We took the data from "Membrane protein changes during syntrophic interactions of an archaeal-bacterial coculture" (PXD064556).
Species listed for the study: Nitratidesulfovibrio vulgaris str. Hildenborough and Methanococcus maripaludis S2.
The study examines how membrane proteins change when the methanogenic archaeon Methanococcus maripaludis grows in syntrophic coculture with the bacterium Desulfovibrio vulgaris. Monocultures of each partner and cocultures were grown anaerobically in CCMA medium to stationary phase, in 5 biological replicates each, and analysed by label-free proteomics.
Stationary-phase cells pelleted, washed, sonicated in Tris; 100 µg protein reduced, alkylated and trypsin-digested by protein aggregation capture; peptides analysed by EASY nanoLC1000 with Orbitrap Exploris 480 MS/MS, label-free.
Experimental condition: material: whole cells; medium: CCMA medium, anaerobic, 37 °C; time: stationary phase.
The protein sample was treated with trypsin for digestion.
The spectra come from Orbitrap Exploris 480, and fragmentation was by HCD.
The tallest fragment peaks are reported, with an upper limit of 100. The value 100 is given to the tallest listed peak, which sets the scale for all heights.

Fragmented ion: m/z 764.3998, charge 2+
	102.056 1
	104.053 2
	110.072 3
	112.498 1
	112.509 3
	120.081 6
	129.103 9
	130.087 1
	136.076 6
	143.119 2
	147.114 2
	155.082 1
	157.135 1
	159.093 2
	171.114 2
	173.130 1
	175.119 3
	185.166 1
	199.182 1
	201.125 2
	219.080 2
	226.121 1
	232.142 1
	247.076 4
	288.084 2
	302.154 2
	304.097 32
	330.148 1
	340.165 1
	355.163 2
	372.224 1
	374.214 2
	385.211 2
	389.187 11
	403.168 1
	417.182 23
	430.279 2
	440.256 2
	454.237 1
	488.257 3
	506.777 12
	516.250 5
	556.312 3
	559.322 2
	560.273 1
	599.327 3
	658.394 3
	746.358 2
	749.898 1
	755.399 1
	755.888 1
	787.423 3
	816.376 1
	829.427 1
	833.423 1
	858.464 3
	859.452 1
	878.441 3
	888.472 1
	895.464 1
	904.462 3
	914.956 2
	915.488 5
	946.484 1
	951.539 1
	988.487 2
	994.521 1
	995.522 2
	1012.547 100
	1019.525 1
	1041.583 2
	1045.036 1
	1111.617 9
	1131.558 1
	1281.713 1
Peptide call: DMGLVPGAEVEVVGR (high, 99%)
Theoretical neutral mass: 1526.7763 Da
Share of listed intensity explained: 74%
Bonds covered: 11 of 14
Organism: Nitratidesulfovibrio vulgaris
Neutral mass: 1526.785 Da
Order not fixed by the main ion series: D1-M2, A8-E9
Assigned peaks: [(175.119, "y1"), (232.142, "y2"), (430.279, "y4"), (559.322, "y5"), (658.394, "y6"), (858.464, "y8"), (915.488, "y9"), (1012.547, "y10"), (506.777, "y10++"), (1111.617, "y11"), (556.312, "y11++"), (1281.713, "y13"), (247.076, "b2"), (304.097, "b3"), (417.182, "b4"), (516.250, "b5"), (385.211, "y7-H2O++"), (995.522, "y10-NH3"), (219.080, "a2"), (389.187, "a4"), (488.257, "a5"), (755.399, "prec-H2O++"), (755.888, "prec-NH3++"), (143.119, "int GL-CO"), (155.082, "int PG"), (171.114, "int GL"), (226.121, "int PGA"), (302.154, "int MGL"), (355.163, "int PGAE"), (102.056, "immonium E"), (104.053, "immonium M")]